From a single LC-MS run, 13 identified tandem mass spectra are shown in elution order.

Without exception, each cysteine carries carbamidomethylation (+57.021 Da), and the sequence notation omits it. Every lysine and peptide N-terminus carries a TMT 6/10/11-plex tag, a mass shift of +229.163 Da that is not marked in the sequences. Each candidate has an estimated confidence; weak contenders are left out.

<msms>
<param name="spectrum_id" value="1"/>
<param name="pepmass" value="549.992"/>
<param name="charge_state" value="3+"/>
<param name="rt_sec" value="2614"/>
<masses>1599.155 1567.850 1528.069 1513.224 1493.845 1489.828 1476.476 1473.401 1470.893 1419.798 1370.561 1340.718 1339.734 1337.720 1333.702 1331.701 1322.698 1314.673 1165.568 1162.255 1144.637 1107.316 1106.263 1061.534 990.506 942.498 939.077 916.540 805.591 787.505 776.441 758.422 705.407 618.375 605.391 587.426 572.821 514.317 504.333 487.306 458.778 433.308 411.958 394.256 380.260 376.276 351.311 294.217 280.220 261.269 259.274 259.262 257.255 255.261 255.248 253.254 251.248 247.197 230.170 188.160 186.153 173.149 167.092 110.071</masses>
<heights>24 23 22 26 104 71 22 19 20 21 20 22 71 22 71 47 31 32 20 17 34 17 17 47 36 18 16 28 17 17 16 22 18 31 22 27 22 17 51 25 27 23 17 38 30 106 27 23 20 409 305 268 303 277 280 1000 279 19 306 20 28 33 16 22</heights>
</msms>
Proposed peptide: KAEENNQK
Confidence: 0.90
Species: Mytilus galloprovincialis
Peaks accounted for:
ion	m/z
y1	376.28
y2	504.33
y3	618.38
y6	990.51
y7	1061.53
b1	587.43
b1++	294.22
b3	787.51
b3++	394.26
b4	916.54
b4++	458.78
b6	1144.64
b6++	572.82
y2-NH3	487.31
cleaved tag	230.17

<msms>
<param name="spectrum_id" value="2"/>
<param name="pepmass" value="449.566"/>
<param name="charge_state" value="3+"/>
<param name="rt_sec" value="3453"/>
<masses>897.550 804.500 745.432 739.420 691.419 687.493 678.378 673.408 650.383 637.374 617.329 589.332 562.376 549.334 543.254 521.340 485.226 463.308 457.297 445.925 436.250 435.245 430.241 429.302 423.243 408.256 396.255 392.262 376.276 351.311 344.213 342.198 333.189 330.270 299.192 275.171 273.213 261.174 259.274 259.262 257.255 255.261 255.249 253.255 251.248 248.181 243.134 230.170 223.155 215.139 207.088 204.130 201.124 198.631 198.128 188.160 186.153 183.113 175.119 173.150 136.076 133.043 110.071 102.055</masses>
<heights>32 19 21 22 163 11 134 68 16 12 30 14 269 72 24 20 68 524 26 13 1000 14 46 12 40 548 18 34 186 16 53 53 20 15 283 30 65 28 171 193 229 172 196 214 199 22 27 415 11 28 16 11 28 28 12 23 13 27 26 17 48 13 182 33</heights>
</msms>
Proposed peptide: NLCYHGPTR
Confidence: 0.90
Species: Mytilus galloprovincialis
Peaks accounted for:
ion	m/z
y1	175.12
y4	430.24
b1	344.21
b2	457.30
b3	617.33
a2	429.30
a3	589.33
Imm-H	110.07
Imm-C(cam)	133.04
Imm-Y	136.08
cleaved tag	230.17

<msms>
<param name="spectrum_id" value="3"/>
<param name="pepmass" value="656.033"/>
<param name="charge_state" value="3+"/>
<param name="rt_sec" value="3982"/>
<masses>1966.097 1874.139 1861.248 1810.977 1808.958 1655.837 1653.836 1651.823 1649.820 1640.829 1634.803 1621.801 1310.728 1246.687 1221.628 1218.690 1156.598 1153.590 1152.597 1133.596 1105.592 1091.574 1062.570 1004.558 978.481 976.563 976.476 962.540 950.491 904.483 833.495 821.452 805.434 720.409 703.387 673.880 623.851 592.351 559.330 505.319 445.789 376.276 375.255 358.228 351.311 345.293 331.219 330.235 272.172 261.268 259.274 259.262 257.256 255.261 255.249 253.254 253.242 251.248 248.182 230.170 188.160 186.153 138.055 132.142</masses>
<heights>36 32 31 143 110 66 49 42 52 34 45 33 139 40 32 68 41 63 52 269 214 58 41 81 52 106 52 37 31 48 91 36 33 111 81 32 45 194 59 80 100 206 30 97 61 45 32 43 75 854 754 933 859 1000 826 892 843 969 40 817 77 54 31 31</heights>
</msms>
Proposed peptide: QKCEELQSEK
Confidence: 0.90
Species: Mytilus galloprovincialis
Peaks accounted for:
ion	m/z
y1	376.28
y2	505.32
y3	592.35
y4	720.41
y5	833.50
y6	962.54
y7	1091.57
b1	358.23
b4	1004.56
b5	1133.60
b6	1246.69
b6++	623.85
y4-NH3	703.39
a1	330.24
a4	976.56
a6	1218.69
parent	1966.10
cleaved tag	230.17

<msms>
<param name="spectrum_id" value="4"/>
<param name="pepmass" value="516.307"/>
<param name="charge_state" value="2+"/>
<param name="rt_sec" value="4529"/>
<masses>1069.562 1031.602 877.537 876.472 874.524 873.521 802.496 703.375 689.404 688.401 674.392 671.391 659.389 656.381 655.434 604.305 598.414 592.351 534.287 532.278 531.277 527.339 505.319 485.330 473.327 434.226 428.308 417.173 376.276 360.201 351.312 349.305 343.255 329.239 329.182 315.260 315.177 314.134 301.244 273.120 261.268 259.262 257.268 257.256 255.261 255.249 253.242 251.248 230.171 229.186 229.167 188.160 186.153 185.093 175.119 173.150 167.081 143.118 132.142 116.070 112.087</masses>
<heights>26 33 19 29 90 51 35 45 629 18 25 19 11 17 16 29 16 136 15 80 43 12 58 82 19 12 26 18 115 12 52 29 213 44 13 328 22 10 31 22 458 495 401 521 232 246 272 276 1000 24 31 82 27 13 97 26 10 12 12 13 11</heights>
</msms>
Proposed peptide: VVGIGSDR
Confidence: 0.90
Species: Mytilus galloprovincialis
Peaks accounted for:
ion	m/z
y1	175.12
y6	604.31
y7	703.38
b1	329.24
b2	428.31
b3	485.33
b4	598.41
b5	655.43
y2-NH3	273.12
y4-NH3	417.17
a1	301.24
parent	1031.60
Imm-R-NH3	112.09
cleaved tag	230.17

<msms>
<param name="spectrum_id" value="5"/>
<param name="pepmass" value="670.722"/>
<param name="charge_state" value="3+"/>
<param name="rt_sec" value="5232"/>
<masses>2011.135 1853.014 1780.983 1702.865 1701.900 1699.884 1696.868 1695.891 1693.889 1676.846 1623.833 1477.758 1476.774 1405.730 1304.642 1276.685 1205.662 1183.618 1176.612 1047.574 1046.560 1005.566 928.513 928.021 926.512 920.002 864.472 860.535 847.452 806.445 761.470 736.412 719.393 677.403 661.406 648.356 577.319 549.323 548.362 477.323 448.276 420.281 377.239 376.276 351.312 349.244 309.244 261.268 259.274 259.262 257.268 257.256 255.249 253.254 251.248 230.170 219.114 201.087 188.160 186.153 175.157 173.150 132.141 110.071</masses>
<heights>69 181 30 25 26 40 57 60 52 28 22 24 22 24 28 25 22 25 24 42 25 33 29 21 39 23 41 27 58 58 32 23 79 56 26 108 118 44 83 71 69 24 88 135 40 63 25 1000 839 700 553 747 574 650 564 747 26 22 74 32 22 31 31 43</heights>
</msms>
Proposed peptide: FAEAAQKEEATK
Confidence: 0.90
Species: Mytilus galloprovincialis
Peaks accounted for:
ion	m/z
y1	376.28
y2	477.32
y3	548.36
y4	677.40
y5	806.45
b1	377.24
b2	448.28
b3	577.32
b4	648.36
b5	719.39
b6	847.45
a1	349.24
a2	420.28
a3	549.32
cleaved tag	230.17

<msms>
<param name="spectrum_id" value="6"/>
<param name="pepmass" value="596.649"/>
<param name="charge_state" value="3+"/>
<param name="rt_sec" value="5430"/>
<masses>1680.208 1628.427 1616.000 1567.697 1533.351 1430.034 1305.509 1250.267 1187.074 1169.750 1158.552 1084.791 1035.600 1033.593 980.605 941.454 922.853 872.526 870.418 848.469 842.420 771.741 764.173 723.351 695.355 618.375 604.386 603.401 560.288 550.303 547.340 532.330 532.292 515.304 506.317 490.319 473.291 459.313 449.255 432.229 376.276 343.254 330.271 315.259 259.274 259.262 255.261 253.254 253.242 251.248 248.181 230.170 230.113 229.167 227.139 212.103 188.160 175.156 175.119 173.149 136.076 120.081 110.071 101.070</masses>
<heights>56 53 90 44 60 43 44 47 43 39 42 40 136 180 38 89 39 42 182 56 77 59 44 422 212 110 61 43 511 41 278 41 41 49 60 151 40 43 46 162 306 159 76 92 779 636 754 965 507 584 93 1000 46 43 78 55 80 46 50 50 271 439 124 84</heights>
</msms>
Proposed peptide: SDQYFATQAGNK
Confidence: 0.99
Species: Mytilus galloprovincialis
Peaks accounted for:
ion	m/z
y1	376.28
y2	490.32
y3	547.34
y4	618.38
b2	432.23
b3	560.29
b4	723.35
b5	870.42
b6	941.45
y2-NH3	473.29
a3	532.29
a4	695.36
a5	842.42
Imm-Q	101.07
Imm-F	120.08
Imm-Y	136.08
cleaved tag	230.17

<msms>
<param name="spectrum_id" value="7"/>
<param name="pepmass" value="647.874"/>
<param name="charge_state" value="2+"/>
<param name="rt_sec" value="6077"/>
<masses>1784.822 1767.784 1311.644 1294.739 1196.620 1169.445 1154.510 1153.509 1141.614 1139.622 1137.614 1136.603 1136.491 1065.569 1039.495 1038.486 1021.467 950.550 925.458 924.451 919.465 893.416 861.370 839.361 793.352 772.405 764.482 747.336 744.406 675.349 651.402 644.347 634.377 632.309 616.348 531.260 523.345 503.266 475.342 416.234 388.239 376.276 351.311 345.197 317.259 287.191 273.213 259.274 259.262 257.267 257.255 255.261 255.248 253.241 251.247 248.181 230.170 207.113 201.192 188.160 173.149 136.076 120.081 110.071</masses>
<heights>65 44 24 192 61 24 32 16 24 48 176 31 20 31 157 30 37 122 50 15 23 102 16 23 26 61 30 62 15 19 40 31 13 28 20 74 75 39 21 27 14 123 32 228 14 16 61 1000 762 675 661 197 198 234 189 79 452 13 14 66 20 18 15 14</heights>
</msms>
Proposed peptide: DGEIQFK
Confidence: 0.90
Species: Mytilus galloprovincialis
Peaks accounted for:
ion	m/z
y1	376.28
y2	523.35
y3	651.40
y4	764.48
y6	950.55
b1	345.20
b3	531.26
b4	644.35
b5	772.41
b6	919.47
y3-NH3	634.38
a3	503.27
a4	616.35
a5	744.41
parent	1294.74
Imm-F	120.08
cleaved tag	230.17

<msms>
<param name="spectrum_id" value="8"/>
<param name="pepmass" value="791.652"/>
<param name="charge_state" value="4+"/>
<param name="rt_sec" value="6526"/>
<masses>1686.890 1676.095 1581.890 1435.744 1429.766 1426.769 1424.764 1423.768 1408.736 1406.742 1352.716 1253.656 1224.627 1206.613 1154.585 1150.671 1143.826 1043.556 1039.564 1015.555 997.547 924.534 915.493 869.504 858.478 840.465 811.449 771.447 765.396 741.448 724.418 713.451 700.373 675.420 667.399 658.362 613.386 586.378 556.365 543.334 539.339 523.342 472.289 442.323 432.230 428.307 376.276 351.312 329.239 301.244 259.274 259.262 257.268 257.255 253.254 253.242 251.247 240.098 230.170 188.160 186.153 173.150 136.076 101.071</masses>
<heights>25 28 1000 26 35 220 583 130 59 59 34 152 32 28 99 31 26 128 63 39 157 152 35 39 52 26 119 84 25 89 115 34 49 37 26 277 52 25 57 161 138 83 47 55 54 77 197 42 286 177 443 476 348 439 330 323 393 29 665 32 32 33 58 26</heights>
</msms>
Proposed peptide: VINGQQQTIDSSSSNYNTPTVNNPSLR
Confidence: 0.90
Species: Mytilus galloprovincialis
Peaks accounted for:
ion	m/z
y4	472.29
y6	700.37
b1	329.24
b2	442.32
b3	556.37
b4	613.39
b5	741.45
b6	869.50
b3-NH3	539.34
b5-NH3	724.42
a1	301.24
a5	713.45
Imm-Q	101.07
Imm-Y	136.08
cleaved tag	230.17
Apparently also in the isolation window: VVDDLSGQYK, 2+, precursor 791.45. Ions: y1 376.28, b2 428.31, b3 543.33, b4 658.36, y3 667.40, b5 771.45, y5 811.45, b6 858.48, b7 915.49, y6 924.53, y7 1039.56, b8 1043.56, y8 1154.59, b9 1206.61, y9 1253.66

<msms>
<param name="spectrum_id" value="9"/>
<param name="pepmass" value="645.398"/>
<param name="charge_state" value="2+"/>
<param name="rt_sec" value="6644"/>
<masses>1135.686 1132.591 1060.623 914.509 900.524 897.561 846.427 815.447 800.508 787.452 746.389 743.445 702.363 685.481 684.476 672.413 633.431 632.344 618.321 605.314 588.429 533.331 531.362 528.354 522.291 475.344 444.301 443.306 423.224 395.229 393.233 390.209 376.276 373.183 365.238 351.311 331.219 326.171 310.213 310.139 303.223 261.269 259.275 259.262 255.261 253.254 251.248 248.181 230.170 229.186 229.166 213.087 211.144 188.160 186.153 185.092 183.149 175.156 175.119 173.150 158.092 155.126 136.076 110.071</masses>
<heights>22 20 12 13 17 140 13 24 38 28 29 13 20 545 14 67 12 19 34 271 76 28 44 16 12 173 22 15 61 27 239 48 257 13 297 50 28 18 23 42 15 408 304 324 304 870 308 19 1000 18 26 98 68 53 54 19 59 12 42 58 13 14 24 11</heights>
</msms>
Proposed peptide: YPDPLVK
Confidence: 0.99
Species: Mytilus galloprovincialis
Peaks accounted for:
ion	m/z
y1	376.28
y2	475.34
y3	588.43
y4	685.48
y5	800.51
y6	897.56
b1	393.23
b3	605.31
b4	702.36
b5	815.45
a1	365.24
a5	787.45
int PDP	310.14
int PLV	310.21
int DPL	326.17
int PDPL	423.22
int PDPLV	522.29
Imm-Y	136.08
cleaved tag	230.17
Apparently also in the isolation window: TLLDIDNTR, 2+, precursor 645.37. Ions: y1 175.12, y3 390.21, b2 444.30, y5 618.32, b4 672.41, y7 846.43, b6 900.52

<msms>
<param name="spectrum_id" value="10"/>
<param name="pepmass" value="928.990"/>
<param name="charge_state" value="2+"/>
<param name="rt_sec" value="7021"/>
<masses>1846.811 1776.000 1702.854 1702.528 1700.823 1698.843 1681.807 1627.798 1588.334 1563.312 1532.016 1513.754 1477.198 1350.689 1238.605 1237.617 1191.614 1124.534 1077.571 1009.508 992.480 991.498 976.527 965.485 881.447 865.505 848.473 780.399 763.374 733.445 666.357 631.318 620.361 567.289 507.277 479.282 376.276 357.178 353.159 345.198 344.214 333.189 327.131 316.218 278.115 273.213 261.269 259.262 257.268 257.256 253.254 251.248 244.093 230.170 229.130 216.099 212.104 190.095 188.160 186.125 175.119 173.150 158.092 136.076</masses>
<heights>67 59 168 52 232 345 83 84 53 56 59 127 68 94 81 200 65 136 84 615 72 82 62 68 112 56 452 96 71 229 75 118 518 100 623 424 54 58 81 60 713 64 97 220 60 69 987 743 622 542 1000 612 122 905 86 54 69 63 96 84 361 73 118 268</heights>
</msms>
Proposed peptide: NYILDQTNVYASAR
Confidence: 0.99
Species: Mytilus galloprovincialis
Peaks accounted for:
ion	m/z
y1	175.12
y3	333.19
y5	567.29
y6	666.36
y7	780.40
y8	881.45
y9	1009.51
y10	1124.53
y11	1237.62
y13	1513.75
b1	344.21
b2	507.28
b3	620.36
b4	733.45
b5	848.47
b6	976.53
b7	1077.57
b8	1191.61
y1-NH3	158.09
y2-NH3	229.13
y7-NH3	763.37
y9-H2O	991.50
y9-NH3	992.48
a1	316.22
a2	479.28
int TN	216.10
int DQ	244.09
int LDQ	357.18
Imm-Y	136.08
cleaved tag	230.17

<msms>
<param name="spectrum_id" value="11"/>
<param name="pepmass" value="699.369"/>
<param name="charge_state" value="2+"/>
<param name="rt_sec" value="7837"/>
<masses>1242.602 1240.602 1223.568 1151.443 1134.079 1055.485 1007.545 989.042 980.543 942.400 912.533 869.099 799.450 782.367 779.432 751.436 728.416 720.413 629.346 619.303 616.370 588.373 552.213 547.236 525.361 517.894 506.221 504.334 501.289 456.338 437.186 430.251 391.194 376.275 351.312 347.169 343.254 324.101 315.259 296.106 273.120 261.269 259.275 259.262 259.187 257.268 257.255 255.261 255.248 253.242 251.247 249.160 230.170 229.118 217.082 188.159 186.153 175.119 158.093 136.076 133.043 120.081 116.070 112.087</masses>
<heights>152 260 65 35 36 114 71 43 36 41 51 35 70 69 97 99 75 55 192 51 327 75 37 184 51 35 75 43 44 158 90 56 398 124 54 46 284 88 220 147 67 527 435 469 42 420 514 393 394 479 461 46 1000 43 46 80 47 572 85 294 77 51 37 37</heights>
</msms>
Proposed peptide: ILCYIDTDR
Confidence: 0.99
Peaks accounted for:
ion	m/z
y1	175.12
y3	391.19
y4	506.22
y5	619.30
y6	782.37
y7	942.40
y8	1055.49
b1	343.25
b2	456.34
b3	616.37
b4	779.43
b6	1007.55
y1-NH3	158.09
y2-NH3	273.12
a1	315.26
a3	588.37
a4	751.44
int LCY	437.19
int CYID	552.21
Imm-R-NH3	112.09
Imm-C(cam)	133.04
Imm-Y	136.08
cleaved tag	230.17

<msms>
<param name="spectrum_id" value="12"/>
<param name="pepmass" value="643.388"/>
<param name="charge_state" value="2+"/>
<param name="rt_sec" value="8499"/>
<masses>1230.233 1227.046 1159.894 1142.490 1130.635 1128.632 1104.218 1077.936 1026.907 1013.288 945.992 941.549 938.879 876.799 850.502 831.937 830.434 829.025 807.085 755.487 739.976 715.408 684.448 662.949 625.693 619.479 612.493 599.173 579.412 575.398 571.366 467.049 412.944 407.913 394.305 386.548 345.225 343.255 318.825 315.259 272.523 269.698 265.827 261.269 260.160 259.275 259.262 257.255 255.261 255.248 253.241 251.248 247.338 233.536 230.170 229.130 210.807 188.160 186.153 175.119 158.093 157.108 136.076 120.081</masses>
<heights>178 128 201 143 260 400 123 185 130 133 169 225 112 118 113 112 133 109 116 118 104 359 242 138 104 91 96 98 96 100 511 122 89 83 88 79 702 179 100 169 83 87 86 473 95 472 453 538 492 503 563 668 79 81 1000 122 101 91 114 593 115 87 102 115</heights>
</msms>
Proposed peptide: LIDLAADVAR
Confidence: 0.99
Peaks accounted for:
ion	m/z
y1	175.12
y3	345.23
y7	715.41
y8	830.43
b1	343.26
b3	571.37
b4	684.45
b5	755.49
b7	941.55
y1-H2O	157.11
y1-NH3	158.09
y2-NH3	229.13
a1	315.26
cleaved tag	230.17

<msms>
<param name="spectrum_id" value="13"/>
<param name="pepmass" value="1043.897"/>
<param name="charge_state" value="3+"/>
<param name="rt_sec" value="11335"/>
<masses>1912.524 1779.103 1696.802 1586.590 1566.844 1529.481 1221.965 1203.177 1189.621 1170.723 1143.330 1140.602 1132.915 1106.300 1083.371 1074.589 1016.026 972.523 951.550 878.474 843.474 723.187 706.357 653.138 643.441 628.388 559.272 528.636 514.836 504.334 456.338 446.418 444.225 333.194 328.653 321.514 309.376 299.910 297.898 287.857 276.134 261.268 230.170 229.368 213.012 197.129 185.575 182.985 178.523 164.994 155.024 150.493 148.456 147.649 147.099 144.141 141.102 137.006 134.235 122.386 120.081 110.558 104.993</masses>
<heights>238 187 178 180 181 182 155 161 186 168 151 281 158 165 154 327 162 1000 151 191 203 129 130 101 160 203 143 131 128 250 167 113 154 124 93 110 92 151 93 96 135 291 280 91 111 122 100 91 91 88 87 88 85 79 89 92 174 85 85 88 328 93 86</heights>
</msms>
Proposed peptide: ILGDTNEPAFQIEAIVDPVSSEAQK
Confidence: 0.90
Species: Mytilus galloprovincialis
Peaks accounted for:
ion	m/z
y2	504.33
y6	878.47
y8	1074.59
y9	1189.62
b2	456.34
b4	628.39
b6	843.47
b7	972.52
b9	1140.60
int PAFQ	444.23
Imm-F	120.08
cleaved tag	230.17

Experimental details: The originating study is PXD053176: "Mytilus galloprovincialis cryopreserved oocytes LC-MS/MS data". Source species: Mytilus galloprovincialis. Conditions of this sample: material: oocytes; multiplexed conditions: seawater control, DMSO 1.5 M, ethylene glycol 1.5 M, each cryoprotectant with flash freezing or monitored slow freezing; fraction: 4. Digest: trypsin. MS instrument: LTQ Orbitrap Elite.